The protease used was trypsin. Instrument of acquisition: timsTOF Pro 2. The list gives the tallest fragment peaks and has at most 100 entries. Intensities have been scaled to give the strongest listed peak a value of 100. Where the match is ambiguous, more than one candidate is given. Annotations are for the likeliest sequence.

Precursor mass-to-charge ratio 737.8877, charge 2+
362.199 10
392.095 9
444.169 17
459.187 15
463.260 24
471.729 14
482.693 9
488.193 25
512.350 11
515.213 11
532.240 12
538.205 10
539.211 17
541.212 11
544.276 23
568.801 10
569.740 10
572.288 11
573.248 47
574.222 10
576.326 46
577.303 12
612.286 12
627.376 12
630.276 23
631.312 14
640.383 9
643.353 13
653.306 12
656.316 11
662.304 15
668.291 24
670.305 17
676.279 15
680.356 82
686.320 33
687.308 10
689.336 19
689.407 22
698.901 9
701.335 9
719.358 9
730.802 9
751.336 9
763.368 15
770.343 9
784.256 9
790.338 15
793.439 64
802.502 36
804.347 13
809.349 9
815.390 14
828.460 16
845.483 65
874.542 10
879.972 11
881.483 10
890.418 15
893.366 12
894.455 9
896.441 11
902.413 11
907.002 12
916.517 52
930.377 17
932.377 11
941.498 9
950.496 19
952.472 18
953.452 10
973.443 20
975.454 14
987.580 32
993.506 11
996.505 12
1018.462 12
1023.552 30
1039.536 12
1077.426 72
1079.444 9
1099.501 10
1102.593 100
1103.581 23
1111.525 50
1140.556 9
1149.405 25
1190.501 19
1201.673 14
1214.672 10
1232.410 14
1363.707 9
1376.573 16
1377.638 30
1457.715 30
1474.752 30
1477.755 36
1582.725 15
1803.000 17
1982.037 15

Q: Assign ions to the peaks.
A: 362.199 y3 +QSK, 463.260 y4 +T, 576.326 y5 +L, 689.407 y6 +L, 802.502 y7 +L, 987.580 y9 +NA, 1102.593 y10 +D, 1201.673 y11 +V, 680.356 y13^2+ +SA, 488.193 b5, 1474.752 parent

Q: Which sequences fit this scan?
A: DSAVDNALLLTQSK (99%)

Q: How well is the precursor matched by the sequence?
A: Calc. m/z 737.8910, error -4.5 ppm.